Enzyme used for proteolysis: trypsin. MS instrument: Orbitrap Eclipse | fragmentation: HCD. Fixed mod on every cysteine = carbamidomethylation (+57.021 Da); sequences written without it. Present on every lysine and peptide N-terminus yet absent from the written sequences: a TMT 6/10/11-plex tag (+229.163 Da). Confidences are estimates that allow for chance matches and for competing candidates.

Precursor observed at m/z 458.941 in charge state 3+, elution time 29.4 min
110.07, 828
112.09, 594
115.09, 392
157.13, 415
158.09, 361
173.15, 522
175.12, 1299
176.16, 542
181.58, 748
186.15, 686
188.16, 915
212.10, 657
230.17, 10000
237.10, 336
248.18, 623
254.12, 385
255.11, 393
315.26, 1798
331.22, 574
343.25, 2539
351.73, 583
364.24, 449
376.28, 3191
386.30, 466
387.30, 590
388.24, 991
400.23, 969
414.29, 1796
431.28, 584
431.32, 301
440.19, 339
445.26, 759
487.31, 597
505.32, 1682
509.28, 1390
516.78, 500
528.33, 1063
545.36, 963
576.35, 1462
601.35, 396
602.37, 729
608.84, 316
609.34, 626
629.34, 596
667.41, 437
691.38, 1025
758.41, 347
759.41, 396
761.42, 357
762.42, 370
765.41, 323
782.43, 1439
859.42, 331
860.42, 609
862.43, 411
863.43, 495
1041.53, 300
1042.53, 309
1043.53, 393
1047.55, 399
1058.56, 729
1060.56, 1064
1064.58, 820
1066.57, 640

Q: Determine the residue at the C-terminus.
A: K, lysine.

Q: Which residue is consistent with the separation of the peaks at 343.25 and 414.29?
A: The gap comes to 71.04. The residue that fits is alanine (A), residue mass 71.04.

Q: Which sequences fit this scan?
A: IANRDAEK
Conf.: near certain

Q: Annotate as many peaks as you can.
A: 376.28 y1; 505.32 y2; 576.35 y3; 691.38 y4; 516.78 y7^2; 343.25 b1; 414.29 b2; 528.33 b3; 400.23 b5^2; 487.31 y2-H2O; 667.41 b4-NH3; 782.43 b5-NH3; 315.26 a1; 386.30 a2; 112.09 imm R-NH3; 230.17 intact tag

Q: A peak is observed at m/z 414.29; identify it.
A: The ion at m/z 414.29 is b2, corresponding to the first 2 residues (IA), charge 1+.